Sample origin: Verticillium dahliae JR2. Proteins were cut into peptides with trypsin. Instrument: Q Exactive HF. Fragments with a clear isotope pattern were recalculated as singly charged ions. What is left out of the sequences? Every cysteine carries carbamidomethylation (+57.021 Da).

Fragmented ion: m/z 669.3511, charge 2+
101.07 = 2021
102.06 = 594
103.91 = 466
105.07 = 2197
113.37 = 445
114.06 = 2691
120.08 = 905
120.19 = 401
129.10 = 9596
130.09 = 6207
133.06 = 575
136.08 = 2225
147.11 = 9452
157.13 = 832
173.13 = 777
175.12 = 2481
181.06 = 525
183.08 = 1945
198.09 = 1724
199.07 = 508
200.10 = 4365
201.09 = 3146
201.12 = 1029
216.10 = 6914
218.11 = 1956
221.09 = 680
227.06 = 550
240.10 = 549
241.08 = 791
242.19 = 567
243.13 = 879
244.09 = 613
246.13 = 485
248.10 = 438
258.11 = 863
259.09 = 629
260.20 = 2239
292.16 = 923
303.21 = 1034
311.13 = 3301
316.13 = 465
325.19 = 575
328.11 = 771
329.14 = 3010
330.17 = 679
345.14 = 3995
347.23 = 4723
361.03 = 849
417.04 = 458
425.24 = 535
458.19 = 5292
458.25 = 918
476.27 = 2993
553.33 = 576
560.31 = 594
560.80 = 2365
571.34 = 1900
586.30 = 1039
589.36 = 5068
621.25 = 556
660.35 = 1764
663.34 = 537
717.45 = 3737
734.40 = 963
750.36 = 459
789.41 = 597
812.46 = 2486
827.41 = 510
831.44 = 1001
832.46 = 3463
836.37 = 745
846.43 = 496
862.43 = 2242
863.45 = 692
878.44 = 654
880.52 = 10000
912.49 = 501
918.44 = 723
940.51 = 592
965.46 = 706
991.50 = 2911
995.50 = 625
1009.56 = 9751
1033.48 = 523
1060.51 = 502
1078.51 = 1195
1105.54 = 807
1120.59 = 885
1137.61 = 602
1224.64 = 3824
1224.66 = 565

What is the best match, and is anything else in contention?
(+42.01)-ASQEYKLESIK
Est. probability: 0.99

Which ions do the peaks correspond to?
immonium Q = 101.07 | immonium E = 102.06 | b1 = 114.06 | y1-H2O = 129.10 | y1-NH3 = 130.09 | immonium Y = 136.08 | y1 = 147.11 | SI-CO internal = 173.13 | b2-H2O = 183.08 | SQ-H2O internal = 198.09 | b2 = 201.09 | SI internal = 201.12 | SQ internal = 216.10 | QE-H2O internal = 240.10 | y2-H2O = 242.19 | LE internal = 243.13 | QE internal = 258.11 | y2 = 260.20 | YK internal = 292.16 | b3-H2O = 311.13 | b3 = 329.14 | LES internal = 330.17 | SQE internal = 345.14 | y3 = 347.23 | b4 = 458.19 | y4 = 476.27 | y9-H2O^2+ = 560.31 | y9-NH3^2+ = 560.80 | y5-H2O = 571.34 | y5 = 589.36 | b5 = 621.25 | p-H2O^2+ = 660.35 | y6 = 717.45 | b7 = 862.43 | y7 = 880.52 | y8 = 1009.56 | b9 = 1078.51 | y9-NH3 = 1120.59 | y9 = 1137.61 | y10 = 1224.64

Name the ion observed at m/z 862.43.
At m/z 862.43 the ion is b7, which denotes the first 7 residues (ASQEYKL), charge 1+.

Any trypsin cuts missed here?
missed=1; after K6.

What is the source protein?
allantoicase (VDGE_03910, A0A444S0W1), residues 11 to 21; number of other genes with the same peptide: 1.

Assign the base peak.
The peak at m/z 880.52 is the ion y7, which here means the last 7 residues (YKLESIK), charge 1+.